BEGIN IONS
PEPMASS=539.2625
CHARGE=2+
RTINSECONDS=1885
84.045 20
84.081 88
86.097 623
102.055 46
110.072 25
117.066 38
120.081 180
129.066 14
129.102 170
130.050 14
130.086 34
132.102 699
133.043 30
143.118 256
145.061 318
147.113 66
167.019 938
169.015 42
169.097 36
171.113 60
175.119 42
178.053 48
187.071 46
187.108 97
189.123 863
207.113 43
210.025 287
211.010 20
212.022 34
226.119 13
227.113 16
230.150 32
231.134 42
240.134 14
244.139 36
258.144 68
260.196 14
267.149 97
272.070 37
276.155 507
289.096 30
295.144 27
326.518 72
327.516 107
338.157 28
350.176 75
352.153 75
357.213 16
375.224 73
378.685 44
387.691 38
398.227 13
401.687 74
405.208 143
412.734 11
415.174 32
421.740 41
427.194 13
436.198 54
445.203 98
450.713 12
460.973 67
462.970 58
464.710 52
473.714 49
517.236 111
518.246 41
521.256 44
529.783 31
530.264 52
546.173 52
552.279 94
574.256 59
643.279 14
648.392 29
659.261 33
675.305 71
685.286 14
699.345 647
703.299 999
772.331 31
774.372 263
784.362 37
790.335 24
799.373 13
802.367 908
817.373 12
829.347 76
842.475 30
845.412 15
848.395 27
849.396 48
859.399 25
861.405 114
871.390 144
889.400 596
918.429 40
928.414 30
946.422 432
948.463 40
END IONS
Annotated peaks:
132.102 y1 +L
189.123 y2 +G
276.155 y3 +S
375.224 y4 +V
244.139 b2 +SR
517.236 b5 +SGE
574.256 b6 +G
703.299 b7 +E
352.153 b7^2+
802.367 b8 +V
401.687 b8^2+
889.400 b9 +S
445.203 b9^2+
946.422 b10 +G
473.714 b10^2+
171.113 y2-18
258.144 y3-18
357.213 y4-18
227.113 b2-17
685.286 b7-18
784.362 b8-18
871.390 b9-18
436.198 b9-18^2+
928.414 b10-18
464.710 b10-18^2+
675.305 a7
774.372 a8
861.405 a9
918.429 a10
117.066 int(SG-28)
145.061 int(SG)
169.097 int(VS-18)
187.071 int(GE)
187.108 int(VS)
84.045 immonium E-18
86.097 immonium L/I
102.055 immonium E
Sequence: SRSGEGEVSGL [99%]
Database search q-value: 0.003
Measured neutral mass: 1076.510 Da
Peptide ends: one end was not made by the enzyme
Order not shown by the fragments: S1-R2, S3-E5

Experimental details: Material from Homo sapiens was analysed. The sample: strain: HEK293T; material: cells; genotype: FLAG-KAP1 overexpression. Protein digestion was performed with trypsin. Spectra were acquired by HCD fragmentation; the instrument was Q Exactive.